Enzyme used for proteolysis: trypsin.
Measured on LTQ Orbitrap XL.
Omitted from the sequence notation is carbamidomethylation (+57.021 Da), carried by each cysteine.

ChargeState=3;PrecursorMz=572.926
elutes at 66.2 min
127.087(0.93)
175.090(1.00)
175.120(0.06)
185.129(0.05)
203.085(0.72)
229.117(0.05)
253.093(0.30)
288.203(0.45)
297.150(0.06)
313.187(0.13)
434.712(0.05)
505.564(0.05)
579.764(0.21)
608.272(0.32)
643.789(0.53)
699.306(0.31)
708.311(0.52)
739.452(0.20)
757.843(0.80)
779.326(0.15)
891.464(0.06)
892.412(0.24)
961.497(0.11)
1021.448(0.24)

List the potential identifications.
* AMVEAGHEICSHGYR, probability 0.99

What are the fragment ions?
175.120 → y1 +R
779.326 → y6
892.412 → y7 +I
1021.448 → y8 +E
579.764 → y9²⁺ +H
608.272 → y10²⁺ +G
643.789 → y11²⁺ +A
708.311 → y12²⁺ +E
757.843 → y13²⁺ +V
505.564 → y13³⁺
203.085 → b2 +AM
699.306 → y12-H2O²⁺
175.090 → a2
229.117 → int VE